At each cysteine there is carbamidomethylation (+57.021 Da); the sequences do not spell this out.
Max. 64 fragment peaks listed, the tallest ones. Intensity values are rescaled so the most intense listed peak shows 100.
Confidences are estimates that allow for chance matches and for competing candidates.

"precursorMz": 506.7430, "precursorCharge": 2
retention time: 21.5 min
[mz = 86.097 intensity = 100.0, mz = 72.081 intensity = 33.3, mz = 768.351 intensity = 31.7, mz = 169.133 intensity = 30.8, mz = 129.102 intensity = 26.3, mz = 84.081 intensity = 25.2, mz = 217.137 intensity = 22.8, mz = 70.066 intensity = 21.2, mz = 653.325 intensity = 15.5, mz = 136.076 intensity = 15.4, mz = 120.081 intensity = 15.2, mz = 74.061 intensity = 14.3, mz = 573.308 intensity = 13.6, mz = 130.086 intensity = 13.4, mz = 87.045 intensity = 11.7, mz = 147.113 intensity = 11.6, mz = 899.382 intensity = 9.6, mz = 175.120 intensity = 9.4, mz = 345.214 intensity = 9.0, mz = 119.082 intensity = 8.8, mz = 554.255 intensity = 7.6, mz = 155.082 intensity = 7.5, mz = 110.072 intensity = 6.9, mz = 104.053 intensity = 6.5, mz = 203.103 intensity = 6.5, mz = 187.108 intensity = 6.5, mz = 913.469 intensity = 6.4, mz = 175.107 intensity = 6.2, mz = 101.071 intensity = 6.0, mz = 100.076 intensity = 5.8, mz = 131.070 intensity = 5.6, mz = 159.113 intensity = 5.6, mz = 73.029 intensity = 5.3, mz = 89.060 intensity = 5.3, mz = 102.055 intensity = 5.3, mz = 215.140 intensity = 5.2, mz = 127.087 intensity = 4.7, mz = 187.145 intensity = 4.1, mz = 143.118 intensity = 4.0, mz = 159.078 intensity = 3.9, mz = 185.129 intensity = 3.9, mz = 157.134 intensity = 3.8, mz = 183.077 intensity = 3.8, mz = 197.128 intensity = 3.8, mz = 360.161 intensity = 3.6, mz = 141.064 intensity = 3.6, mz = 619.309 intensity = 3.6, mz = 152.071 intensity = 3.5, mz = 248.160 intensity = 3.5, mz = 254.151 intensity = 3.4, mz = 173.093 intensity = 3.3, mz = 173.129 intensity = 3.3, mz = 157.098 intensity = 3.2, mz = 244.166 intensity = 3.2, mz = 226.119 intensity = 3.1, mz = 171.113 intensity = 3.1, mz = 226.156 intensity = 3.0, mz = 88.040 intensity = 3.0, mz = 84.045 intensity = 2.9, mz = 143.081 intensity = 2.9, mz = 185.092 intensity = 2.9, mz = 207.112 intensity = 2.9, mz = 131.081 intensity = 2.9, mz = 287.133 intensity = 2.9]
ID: IMDVSYER
Chance of being right: 99%
Alternative assignments: none
Modified residues: none | Precursor error: +1.9 ppm | Cleavages seen: 5 of 7 | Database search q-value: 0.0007 | Organism: Anaerostipes caccae | Precursor neutral mass: 1011.471 Da | Residues whose order the peaks leave open: S5-E7
Fragment ions: y1 (175.120); y4 (554.255); y5 (653.325); y6 (768.351); y7 (899.382); b3 (360.161); y2-NH3 (287.133); a2 (217.137); int VS-CO (159.113); int VS (187.108); Imm-V (72.081); Imm-E-H2O (84.045); Imm-L/I (86.097); Imm-D (88.040); Imm-E (102.055); Imm-M (104.053); Imm-Y (136.076)

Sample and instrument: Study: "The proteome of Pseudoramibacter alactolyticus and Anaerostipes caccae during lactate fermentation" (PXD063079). Species listed for the study: Anaerostipes caccae and Pseudoramibacter alactolyticus. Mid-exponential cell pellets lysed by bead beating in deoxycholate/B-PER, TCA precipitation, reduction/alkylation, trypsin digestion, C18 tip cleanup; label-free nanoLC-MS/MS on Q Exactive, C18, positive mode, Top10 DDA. Conditions of this sample: material: cells; time: mid-exponential phase. Digestion was done with trypsin. Fragment spectra were generated by HCD and measured on Q Exactive.